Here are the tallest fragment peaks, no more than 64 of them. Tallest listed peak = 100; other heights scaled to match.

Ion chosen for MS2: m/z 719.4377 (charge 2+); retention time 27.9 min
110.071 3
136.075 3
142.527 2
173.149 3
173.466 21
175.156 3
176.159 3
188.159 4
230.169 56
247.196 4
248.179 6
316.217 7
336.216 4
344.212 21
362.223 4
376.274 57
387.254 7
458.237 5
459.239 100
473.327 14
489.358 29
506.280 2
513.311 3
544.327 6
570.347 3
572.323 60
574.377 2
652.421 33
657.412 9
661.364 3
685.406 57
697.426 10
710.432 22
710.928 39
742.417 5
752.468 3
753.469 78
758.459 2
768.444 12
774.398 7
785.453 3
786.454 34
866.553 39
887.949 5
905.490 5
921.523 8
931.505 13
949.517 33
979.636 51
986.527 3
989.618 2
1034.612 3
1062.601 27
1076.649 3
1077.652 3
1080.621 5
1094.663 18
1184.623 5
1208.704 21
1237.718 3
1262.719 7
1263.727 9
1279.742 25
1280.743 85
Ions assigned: 459.239 -> b_2, 753.469 -> y_4, 572.323 -> b_3, 685.406 -> b_4, 376.274 -> y_1, 230.169 -> cleaved tag, 979.636 -> y_6, 710.928 -> precursor-NH3^2, 866.553 -> y_5, 786.454 -> b_5, 949.517 -> b_6, 652.421 -> y_3, 489.358 -> y_2, 1062.601 -> b_7, 710.432 -> precursor-H2O^2, 344.212 -> b_1, 1094.663 -> y_7, 931.505 -> b_6-H2O, 768.444 -> b_5-H2O, 657.412 -> a_4, 921.523 -> a_6, 316.217 -> a_1, 544.327 -> a_3, 1077.652 -> y_7-H2O M+1, 1076.649 -> y_7-H2O, 1034.612 -> a_7, 136.075 -> imm. Y, 758.459 -> a_5
Candidate peptides:
1. [+229.1629]-NDLITYLK[+229.1629] [0.99]
Modified residues: a TMT 6/10/11-plex tag on the N-terminus and a TMT 6/10/11-plex tag on K8 | Molecular formula: C61[13C]8H114N12[15N]2O18 | Calculated mass: 1436.8645 Da | Protein: Cytochrome c (CTHT_0002850, G0RZG2) | Residues: 97-104 | Neutral mass: 1436.861 Da

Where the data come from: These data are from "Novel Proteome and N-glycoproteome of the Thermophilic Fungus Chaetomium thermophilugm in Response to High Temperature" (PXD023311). The sample is from Thermochaetoides thermophila. The study asks how the thermophilic fungus Chaetomium thermophilum adapts to high temperature. Mycelia grown for 3 days at the minimum, optimum and maximum growth temperatures (30, 50 and 55 °C) were compared by TMT-labelled quantitative proteomics and HILIC-enriched N-glycoproteomics. The sample: strain: CGMCC 3.17990; material: mycelium; medium: CCM medium; time: 3 days growth; temperature: 30, 50 and 55 °C mixed in one TMT set; fraction: 14. The digestion used trypsin. The fragmentation method was HCD, and the measurements were made on Q Exactive Plus.